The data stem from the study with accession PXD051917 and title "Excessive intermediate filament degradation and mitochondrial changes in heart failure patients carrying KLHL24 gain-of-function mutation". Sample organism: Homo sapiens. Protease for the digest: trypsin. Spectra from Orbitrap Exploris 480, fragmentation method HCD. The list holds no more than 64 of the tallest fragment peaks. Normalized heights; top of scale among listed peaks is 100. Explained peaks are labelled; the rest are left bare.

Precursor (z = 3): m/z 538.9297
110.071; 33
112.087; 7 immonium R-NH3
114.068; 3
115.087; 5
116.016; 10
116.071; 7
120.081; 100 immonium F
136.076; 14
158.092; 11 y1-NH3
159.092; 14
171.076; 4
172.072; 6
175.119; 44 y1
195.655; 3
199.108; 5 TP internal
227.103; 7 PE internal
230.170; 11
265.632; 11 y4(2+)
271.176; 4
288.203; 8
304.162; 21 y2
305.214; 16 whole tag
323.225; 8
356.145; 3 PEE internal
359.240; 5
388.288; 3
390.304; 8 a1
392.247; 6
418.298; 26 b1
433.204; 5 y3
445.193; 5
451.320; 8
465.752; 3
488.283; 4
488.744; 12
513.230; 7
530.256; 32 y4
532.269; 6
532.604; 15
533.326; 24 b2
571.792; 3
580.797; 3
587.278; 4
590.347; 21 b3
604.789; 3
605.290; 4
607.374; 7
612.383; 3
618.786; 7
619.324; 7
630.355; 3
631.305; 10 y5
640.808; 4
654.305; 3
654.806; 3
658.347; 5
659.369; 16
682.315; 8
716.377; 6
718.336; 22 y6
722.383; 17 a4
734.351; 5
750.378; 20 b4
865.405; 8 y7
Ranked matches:
  [+304.2071]-LDGC[+57.0215]FSTPEER | 0.99
Modifications: a TMTpro tag on the N-terminus and carbamidomethylation on C4 | Calculated monoisotopic mass: 1613.7680 Da | Source protein: Alpha-N-acetylgalactosaminidase (NAGA, P17050) | Location: 155-165 | Organism: Homo sapiens | Neutral mass: 1613.767 Da